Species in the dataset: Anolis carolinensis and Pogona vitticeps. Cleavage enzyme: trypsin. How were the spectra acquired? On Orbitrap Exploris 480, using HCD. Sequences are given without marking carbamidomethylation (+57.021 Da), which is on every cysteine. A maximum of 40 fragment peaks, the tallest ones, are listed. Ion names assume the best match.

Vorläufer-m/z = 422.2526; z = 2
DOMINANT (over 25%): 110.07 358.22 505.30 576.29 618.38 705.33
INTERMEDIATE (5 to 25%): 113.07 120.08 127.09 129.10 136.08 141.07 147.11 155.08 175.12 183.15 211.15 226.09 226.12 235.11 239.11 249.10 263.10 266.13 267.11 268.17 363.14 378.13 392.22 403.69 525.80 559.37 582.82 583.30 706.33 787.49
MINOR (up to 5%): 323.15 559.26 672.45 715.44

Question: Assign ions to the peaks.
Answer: 129.10 [y1-H2O], 147.11 [y1], 226.12 [b3], 268.17 [internal-GPL], 358.22 [y7^2+], 392.22 [y4], 505.30 [y5], 618.38 [y6], 715.44 [y7]

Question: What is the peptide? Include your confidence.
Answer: AGPLISSAK [high, 99%]

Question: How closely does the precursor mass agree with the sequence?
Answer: Theory gives m/z 422.2504; the error is then +5.3 ppm.

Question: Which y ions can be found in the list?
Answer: y1, y4, y5, y6 and y7.

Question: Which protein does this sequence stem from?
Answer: Obscurin isoform X1 (OBSCN, A0ABM5GMK9, Pogona vitticeps), residues 5059 to 5067.

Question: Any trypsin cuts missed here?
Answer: No site was missed.